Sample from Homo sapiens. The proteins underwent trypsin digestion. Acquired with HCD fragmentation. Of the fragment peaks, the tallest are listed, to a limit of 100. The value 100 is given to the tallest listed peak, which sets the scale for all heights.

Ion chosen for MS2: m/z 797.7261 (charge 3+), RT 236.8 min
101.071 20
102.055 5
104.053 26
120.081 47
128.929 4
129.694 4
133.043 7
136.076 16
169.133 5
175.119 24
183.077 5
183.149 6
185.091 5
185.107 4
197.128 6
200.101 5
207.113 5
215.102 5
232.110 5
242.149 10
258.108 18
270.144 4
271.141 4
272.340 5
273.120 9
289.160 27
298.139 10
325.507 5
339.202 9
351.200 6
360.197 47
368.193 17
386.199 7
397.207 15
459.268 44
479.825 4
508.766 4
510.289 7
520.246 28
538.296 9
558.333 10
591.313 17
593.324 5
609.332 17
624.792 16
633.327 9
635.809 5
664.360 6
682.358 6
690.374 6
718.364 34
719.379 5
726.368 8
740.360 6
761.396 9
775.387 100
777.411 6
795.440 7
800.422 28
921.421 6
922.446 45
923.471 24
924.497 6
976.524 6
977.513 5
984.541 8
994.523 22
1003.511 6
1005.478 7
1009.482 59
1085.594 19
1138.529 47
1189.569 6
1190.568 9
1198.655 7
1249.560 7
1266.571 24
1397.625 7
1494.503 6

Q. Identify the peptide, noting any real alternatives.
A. GALGSPVAAAGAAMQESFGC(+57.02)VVANR (almost certain, 99%)

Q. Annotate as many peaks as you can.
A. {"101.071": "a2", "102.055": "imm. E", "104.053": "imm. M", "120.081": "imm. F", "133.043": "imm. C(cam)", "169.133": "PV-28 internal", "175.119": "y1", "185.091": "SP internal", "197.128": "PV internal", "200.101": "AAG internal", "242.149": "b3", "258.108": "QE internal", "271.141": "AAAG internal", "289.160": "y2", "339.202": "PVAA internal", "360.197": "y3", "368.193": "b5-18", "386.199": "b5", "459.268": "y4", "558.333": "y5", "624.792": "y11-18^2+", "718.364": "y6", "775.387": "y7", "777.411": "b10-18", "795.440": "b10", "922.446": "y8", "976.524": "b13-18", "994.523": "b13", "1009.482": "y9", "1138.529": "y10", "1249.560": "y11-17", "1266.571": "y11", "1397.625": "y12"}

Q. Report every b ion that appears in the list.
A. b3, b5, b10 and b13.

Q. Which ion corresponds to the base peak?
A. m/z 775.387 = y7; the last 7 residues (GCVVANR), charge 1+.